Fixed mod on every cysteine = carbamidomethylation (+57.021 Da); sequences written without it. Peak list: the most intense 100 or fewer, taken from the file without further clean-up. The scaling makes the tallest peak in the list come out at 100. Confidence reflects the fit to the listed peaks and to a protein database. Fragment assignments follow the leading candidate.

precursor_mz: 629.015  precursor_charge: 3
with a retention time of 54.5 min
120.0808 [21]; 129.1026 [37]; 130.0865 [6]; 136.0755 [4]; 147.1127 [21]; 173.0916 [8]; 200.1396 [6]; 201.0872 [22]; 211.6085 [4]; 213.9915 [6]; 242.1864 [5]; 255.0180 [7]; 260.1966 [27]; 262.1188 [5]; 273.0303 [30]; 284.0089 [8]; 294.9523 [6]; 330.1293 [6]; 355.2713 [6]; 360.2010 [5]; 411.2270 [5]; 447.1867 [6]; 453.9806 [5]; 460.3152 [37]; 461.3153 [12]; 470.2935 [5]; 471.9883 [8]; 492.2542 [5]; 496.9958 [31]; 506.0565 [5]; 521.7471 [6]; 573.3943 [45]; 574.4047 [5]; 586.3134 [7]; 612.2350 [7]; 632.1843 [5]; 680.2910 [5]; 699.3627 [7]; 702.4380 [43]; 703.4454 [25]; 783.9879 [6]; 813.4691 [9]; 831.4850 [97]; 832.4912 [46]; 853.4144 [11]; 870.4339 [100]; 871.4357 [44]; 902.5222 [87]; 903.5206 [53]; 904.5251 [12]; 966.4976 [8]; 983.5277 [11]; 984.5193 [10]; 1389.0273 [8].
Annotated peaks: 147.1127 -> y1; 260.1966 -> y2; 460.3152 -> y4; 573.3943 -> y5; 702.4380 -> y6; 831.4850 -> y7; 902.5222 -> y8; 586.3134 -> y16³⁺; 242.1864 -> b2; 355.2713 -> b3; 470.2935 -> b4; 699.3627 -> b6; 870.4339 -> b8; 983.5277 -> b9; 492.2542 -> b9²⁺; 129.1026 -> y1-H2O; 130.0865 -> y1-NH3; 813.4691 -> y7-H2O; 853.4144 -> b8-NH3; 966.4976 -> b9-NH3; 173.0916 -> AE-CO internal; 201.0872 -> AE internal; 330.1293 -> AEE internal; 461.3153 -> y4 isotope; 703.4454 -> y6 isotope; 832.4912 -> y7 isotope; 871.4357 -> b8 isotope; 903.5206 -> y8 isotope; 904.5251 -> y8 2nd isotope
Candidates, best first:
1. KLLDDNGNIAEELSILK (almost certain, 99%)
Modified residues: none | Molecular formula: C82H141N21O29 | Calculated mass: 1884.0204 Da | Matched intensity: 79% | From protein: Selenoprotein F (SELENOF, O60613) | Position in protein: 132-148 | Protein's organism: Homo sapiens | Precursor neutral mass: 1884.023 Da | Residues the ladder does not order: D5-N6, G7-N8, S14-I15

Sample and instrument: Derived from Homo sapiens. Fragmented using HCD.